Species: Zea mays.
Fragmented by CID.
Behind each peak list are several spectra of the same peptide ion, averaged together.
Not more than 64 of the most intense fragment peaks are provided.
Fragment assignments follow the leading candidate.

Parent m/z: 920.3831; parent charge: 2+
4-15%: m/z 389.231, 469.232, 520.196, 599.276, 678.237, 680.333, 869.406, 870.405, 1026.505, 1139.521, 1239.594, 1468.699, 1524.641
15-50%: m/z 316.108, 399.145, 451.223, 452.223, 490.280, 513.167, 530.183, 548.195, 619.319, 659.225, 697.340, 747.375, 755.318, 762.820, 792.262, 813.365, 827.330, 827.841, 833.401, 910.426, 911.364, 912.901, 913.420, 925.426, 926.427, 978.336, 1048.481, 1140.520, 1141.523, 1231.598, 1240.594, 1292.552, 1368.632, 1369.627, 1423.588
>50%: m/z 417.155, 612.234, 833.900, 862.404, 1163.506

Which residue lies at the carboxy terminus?
K, that is, lysine.

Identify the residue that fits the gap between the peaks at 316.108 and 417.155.
Subtraction gives 101.047, which matches the residue mass of threonine (T) (101.048).

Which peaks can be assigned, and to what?
m/z 389.23: y3+ +LEK
m/z 490.28: y4+ +T
m/z 619.32: y5+ +E
m/z 747.38: y6+ +Q
m/z 862.40: y7+ +D
m/z 1048.48: y8+ +W
m/z 1163.51: y9+ +D
m/z 1292.55: y10+ +E
m/z 1423.59: y11+ +M
m/z 1524.64: y12+ +T
m/z 762.82: y12++
m/z 827.33: y13++ +E
m/z 316.11: b3+ +DAE
m/z 417.16: b4+ +T
m/z 548.20: b5+ +M
m/z 792.26: b7+ +ED
m/z 978.34: b8+ +W
m/z 399.15: b4-H2O+
m/z 530.18: b5-H2O+
m/z 659.23: b6-H2O+
m/z 520.20: a5+
m/z 911.36: precursor-H2O++
m/z 827.84: y13++ M+1

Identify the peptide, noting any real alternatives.
DAETMEDWDQETLEK
Confidence: 0.99